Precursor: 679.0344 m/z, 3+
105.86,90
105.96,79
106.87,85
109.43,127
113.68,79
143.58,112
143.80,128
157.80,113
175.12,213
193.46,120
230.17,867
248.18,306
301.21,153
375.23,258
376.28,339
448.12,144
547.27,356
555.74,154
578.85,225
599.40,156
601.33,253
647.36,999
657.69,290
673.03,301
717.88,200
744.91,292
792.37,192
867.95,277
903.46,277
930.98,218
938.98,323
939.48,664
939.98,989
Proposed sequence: [TMT6plex]-AMDASSSPTK[TMT6plex]PETVR (99%)
Calculated monoisotopic mass: 2034.0821 Da | Precursor mass error: -0.4 ppm | Share of listed intensity explained: 41% | Bonds covered: 7 of 14 | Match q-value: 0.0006 | Protein match: Microtubule actin crosslinking factor 1 (MACF1, A0ABI8AGN4) | Position in protein: 4514-4528 | Neutral mass: 2034.081 Da
Assigned peaks:
105.86,90 unknown
105.96,79 unknown
106.87,85 unknown
109.43,127 unknown
113.68,79 unknown
143.58,112 unknown
143.80,128 unknown
157.80,113 unknown
175.12,213 y1
193.46,120 unknown
230.17,867 cleaved tag
248.18,306 unknown
301.21,153 b1
375.23,258 y3
376.28,339 unknown
448.12,144 unknown
547.27,356 b3
555.74,154 unknown
578.85,225 y8++
599.40,156 unknown
601.33,253 y5
647.36,999 unknown
657.69,290 unknown
673.03,301 parent-H2O+++
717.88,200 b10++
744.91,292 y12++
792.37,192 b6
867.95,277 y14++
903.46,277 unknown
930.98,218 b14++
938.98,323 unknown
939.48,664 unknown
939.98,989 unknown

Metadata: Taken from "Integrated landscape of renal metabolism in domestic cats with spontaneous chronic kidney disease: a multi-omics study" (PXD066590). The biological material was derived from Felis catus. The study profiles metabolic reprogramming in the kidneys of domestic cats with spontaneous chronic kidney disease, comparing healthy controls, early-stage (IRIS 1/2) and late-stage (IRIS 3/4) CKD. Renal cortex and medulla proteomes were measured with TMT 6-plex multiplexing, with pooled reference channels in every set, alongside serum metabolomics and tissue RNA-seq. Sample details: material: kidney cortex. Enzymatic digestion was performed using trypsin. MS/MS acquired on Orbitrap Fusion Lumos.